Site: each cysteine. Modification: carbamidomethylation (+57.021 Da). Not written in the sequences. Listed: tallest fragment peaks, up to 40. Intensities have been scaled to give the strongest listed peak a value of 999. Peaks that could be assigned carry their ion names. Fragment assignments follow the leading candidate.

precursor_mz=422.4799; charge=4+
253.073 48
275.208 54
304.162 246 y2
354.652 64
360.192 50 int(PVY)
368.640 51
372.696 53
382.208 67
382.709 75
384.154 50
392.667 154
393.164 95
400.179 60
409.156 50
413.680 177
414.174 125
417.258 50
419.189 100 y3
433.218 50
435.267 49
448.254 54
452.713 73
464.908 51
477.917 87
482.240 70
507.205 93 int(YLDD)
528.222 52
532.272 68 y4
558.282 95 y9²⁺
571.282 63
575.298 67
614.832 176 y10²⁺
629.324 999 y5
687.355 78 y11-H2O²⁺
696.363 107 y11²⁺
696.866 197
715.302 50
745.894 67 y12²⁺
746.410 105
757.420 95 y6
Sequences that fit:
- VPVYLDDKKPIDER: 99%
Mods: none
Precursor error: -4.9 ppm
Cleavages seen: 9 of 13
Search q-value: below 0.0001

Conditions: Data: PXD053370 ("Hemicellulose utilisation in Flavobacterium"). Taxon: Flavobacterium sp. F52. Proteins were subjected to digestion with trypsin. Spectra were acquired on Orbitrap Fusion.